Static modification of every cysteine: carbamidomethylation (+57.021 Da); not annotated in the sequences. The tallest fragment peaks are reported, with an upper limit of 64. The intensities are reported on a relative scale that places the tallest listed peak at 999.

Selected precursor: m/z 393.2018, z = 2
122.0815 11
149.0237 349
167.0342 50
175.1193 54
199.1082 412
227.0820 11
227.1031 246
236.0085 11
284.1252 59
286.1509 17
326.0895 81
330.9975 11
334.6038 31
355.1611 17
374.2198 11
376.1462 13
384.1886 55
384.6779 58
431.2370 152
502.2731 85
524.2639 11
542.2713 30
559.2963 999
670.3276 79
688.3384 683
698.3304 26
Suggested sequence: PEGAGAQR
Confidence: 99%
Modified residues: none
Monoisotopic mass: 784.3828 Da
Precursor mass error: +8.0 ppm
Intensity explained: 80%
Protein: Sorting nexin-9 (SNX9, Q9Y5X1)
Protein positions: 129-136
Fragment ions: y1 at 175.1193, a2 at 199.1082, b2 at 227.1031, b3 at 284.1252, y2-17 at 286.1509, b4 at 355.1611, y3 at 374.2198, y4 at 431.2370, y5 at 502.2731, y6-17 at 542.2713, y6 at 559.2963, y7-18 at 670.3276, y7 at 688.3384

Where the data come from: The sample derives from Homo sapiens. The technique used to fragment the peptides was HCD.